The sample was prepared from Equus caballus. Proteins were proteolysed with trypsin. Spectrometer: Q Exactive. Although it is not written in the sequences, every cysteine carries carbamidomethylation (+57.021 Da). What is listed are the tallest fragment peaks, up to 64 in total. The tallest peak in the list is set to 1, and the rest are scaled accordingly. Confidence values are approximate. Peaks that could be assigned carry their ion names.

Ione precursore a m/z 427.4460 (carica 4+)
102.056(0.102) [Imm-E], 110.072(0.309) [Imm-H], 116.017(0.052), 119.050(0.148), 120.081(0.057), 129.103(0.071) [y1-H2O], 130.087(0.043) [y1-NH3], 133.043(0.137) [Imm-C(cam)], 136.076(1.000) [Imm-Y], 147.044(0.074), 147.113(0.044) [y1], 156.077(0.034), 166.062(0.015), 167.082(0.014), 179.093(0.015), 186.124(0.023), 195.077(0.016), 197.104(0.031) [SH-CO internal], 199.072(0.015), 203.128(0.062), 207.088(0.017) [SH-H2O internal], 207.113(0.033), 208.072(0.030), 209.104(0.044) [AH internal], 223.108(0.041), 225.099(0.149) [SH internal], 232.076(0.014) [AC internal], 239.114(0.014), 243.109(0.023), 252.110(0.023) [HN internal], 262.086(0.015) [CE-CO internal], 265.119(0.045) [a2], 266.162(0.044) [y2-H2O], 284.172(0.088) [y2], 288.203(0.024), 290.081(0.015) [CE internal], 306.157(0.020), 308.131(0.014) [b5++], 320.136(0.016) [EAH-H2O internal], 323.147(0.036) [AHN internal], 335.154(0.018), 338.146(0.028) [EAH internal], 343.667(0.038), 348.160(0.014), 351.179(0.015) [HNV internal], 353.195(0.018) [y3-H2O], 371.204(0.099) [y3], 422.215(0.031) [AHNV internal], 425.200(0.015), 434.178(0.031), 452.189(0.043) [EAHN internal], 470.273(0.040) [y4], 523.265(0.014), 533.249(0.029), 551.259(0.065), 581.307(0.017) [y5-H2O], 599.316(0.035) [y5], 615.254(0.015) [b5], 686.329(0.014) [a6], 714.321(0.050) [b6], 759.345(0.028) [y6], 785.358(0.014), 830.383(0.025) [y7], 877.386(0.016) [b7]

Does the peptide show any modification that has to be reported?
No modifications to list.

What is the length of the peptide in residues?
A total of 14 residues.

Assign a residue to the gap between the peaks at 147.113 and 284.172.
With a residue mass of 137.059, histidine (H) matches the gap of 137.059.

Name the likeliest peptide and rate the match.
YEAHNVYACEVSHK, 0.99

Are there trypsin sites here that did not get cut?
It has none.